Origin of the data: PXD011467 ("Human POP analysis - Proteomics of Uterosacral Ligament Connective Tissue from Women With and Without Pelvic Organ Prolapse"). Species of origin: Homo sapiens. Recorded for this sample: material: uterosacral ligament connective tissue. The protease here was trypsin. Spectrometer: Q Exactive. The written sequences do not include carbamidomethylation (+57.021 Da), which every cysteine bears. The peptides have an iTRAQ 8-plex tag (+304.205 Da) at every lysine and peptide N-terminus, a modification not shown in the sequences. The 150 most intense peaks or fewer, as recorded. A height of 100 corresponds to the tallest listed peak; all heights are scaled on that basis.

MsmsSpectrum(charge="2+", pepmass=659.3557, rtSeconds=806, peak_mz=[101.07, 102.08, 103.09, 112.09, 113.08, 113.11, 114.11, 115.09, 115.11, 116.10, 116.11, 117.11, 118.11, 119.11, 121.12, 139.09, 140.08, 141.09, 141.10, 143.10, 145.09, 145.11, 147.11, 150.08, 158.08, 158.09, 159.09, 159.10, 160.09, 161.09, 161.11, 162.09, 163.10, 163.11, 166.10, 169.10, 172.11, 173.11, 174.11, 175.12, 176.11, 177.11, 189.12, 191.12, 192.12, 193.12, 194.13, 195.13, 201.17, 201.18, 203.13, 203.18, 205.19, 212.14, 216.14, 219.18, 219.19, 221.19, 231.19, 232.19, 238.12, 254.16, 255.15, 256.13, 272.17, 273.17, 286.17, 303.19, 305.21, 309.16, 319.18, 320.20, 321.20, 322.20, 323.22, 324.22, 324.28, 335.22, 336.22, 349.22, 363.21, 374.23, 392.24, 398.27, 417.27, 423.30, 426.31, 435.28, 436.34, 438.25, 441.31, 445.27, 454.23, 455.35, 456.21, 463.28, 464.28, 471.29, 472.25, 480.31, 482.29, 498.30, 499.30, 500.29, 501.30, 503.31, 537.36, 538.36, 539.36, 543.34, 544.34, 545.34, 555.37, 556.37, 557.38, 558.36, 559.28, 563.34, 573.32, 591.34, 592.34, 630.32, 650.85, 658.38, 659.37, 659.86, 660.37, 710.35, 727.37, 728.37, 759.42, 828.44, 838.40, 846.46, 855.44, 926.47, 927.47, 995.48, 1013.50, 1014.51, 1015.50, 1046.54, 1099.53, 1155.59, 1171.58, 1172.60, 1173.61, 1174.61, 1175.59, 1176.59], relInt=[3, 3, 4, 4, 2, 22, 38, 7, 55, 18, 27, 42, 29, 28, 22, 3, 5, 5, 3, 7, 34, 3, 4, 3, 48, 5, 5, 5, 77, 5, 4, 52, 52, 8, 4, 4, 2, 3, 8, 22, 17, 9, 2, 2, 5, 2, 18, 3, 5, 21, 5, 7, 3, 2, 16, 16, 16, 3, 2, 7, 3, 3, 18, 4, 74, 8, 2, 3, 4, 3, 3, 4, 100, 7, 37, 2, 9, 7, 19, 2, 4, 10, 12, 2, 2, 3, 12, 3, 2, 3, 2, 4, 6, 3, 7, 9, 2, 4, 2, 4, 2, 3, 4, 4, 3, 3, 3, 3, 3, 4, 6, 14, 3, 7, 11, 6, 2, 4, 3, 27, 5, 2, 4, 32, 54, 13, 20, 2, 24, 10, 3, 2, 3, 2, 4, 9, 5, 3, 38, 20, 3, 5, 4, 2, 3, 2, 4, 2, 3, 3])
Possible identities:
- SAQPASAEPR, probability 99%
Mods: only the fixed ones | Intensity explained: 34% | Bonds covered: 8 of 9 | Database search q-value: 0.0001 | From protein: Talin-1 (TLN1, Q9Y490) | Position in protein: 625-634 | Organism: Homo sapiens | Observed mass: 1316.697 Da | Stretches of unproven order: A7-E8
Fragment assignments:
101.07,imm(Q)
112.09,imm(R-NH3)
113.11,reporter ion
114.11,reporter ion
115.11,reporter ion
116.11,reporter ion
117.11,reporter ion
118.11,reporter ion
119.11,reporter ion
121.12,reporter ion
158.09,y1-NH3
175.12,y1
238.12,internal PAS-H2O
254.16,y2-H2O
255.15,y2-NH3
256.13,internal PAS
272.17,y2
273.17,y2 13C
392.24,b1
435.28,a2
445.27,b2-H2O
456.21,internal PASAE
463.28,b2
464.28,b2 13C
472.25,y4
559.28,y5
563.34,a3
573.32,b3-H2O
591.34,b3
592.34,b3 13C
630.32,y6
650.85,precursor-NH3++
710.35,y7-NH3
727.37,y7
728.37,y7 13C
759.42,b5
828.44,b6-H2O
838.40,y8-NH3
846.46,b6
855.44,y8
926.47,y9
927.47,y9 13C
1046.54,b8